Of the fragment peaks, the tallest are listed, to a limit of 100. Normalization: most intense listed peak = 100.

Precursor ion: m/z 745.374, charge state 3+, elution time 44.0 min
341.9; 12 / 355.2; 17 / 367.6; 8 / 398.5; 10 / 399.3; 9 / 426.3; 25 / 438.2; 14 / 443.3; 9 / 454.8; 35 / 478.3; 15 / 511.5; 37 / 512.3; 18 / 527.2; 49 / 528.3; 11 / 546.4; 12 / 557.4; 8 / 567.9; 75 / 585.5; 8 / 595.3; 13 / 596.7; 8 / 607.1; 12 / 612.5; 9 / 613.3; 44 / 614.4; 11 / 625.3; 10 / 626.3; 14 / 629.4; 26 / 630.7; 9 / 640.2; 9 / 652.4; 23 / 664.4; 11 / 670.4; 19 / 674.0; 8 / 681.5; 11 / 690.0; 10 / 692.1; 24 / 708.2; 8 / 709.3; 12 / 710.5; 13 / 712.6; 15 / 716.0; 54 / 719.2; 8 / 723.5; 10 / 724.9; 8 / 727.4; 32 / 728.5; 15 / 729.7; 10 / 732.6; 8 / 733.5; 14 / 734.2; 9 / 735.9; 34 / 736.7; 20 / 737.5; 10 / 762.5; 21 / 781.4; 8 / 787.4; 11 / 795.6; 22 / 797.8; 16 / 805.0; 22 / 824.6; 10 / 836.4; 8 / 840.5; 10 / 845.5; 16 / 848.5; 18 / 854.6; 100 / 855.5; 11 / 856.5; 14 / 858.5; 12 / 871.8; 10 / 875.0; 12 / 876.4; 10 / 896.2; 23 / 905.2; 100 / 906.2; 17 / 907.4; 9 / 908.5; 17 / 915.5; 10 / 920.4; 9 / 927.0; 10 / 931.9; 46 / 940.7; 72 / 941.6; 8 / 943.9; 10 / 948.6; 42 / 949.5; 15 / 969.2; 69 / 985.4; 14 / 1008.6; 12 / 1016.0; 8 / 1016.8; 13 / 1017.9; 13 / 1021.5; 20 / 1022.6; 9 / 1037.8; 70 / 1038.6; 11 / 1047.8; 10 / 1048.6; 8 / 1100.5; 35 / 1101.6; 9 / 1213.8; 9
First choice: ARGDANPILLIDEDDVTAGHAA
P(correct): 99%
Other contenders: none in contention
Chemical formula: C94H152N28O35
From protein: Iron-sulfur cluster assembly protein SufD (sufD, O32165)
Residues the ladder does not order: A1-N6
Peak assignments: 341.9 = b(7)^2, 355.2 = y(4), 426.3 = y(5), 454.8 = b(9)^2, 511.5 = b(10)^2, 527.2 = y(6), 528.3 = y(6) 13C, 557.4 = a(6), 567.9 = b(11)^2, 585.5 = b(6), 626.3 = y(7), 690.0 = b(13)^2, 795.6 = b(8), 805.0 = b(15)^2, 854.6 = b(16)^2, 856.5 = y(9), 905.2 = b(17)^2, 908.5 = b(9), 940.7 = b(18)^2, 969.2 = b(19)^2, 985.4 = y(10), 1021.5 = b(10), 1022.6 = b(10) 13C, 1037.8 = b(20)^2, 1100.5 = y(11), 1101.6 = y(11) 13C

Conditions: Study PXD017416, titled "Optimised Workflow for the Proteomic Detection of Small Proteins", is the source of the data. Sample origin: Bacillus subtilis subsp. subtilis str. 168. Conditions of this sample: strain: 168 trp+; material: cells (intracellular proteins); extract: Lys-C digest; method: LTQ Orbitrap Elite, CID. Fragmentation mode: CID. Fragments were measured at unit resolution, so match them within 0.5 m/z.